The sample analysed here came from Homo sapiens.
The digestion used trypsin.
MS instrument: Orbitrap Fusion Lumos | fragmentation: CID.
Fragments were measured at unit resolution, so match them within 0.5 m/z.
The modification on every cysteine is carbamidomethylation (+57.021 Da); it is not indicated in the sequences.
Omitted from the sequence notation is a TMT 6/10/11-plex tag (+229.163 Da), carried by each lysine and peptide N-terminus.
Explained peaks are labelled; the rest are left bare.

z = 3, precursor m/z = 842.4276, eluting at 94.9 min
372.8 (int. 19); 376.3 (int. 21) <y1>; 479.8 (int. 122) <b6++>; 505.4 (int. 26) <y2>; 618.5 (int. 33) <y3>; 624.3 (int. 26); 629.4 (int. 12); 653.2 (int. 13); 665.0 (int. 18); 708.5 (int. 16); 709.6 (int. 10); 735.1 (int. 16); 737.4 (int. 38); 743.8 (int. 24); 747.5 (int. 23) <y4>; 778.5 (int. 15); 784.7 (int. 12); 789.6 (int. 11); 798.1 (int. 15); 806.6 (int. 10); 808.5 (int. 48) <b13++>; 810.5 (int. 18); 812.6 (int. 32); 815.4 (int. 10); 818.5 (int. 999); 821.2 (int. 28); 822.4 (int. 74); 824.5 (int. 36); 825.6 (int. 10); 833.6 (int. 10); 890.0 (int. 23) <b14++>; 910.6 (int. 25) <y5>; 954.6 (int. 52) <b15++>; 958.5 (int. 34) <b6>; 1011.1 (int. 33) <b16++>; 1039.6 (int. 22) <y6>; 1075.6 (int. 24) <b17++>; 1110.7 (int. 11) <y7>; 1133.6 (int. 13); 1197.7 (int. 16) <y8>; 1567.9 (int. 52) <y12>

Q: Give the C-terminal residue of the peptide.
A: Lysine, written K.

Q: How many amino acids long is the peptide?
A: The peptide is 18 residues long.

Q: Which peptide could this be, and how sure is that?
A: RNEDVDPMAASAEYELEK
Certainty: very high, 99%

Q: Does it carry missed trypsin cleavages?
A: Missed after R1; count 1.